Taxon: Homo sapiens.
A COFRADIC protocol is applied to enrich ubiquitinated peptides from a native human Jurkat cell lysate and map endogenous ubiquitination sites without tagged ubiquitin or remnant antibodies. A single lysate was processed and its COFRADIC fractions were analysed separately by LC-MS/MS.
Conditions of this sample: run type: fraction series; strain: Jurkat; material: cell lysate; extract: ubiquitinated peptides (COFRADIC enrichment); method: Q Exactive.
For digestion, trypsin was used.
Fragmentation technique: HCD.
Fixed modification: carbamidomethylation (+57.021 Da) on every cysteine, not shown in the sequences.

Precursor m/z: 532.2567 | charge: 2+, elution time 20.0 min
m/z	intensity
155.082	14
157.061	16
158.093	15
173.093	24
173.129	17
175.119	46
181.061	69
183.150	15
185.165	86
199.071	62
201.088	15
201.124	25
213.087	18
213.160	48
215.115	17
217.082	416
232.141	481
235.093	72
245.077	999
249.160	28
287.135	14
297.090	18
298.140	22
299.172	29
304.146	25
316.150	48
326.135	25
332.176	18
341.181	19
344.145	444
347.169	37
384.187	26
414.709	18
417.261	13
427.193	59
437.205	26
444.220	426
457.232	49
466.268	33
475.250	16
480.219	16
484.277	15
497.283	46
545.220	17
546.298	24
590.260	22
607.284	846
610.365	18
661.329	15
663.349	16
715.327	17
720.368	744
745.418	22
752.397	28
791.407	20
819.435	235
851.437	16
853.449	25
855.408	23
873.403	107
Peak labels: b2 245.077, y5 607.284, y6 720.368, y2 232.141, b3 344.145, y4 444.220, a2 217.082, y7 819.435, internal VI-CO 185.165, y4-NH3 427.193, b4 457.232, a3 316.150, internal VI 213.160, y1 175.119, y3 347.169, b3-H2O 326.135, y5²⁺ 304.146, y5-NH3 590.260, internal PD 213.087, y2-NH3 215.115, y1-NH3 158.093
Best candidate: DQ[+0.9840]VIYPDGR (99%)
Elemental formula: C46H70N12O17
Theoretical neutral mass: 1062.4982 Da
Bond coverage: 7 of 8
Organism: Homo sapiens
Order not shown by the fragments: D1-Q2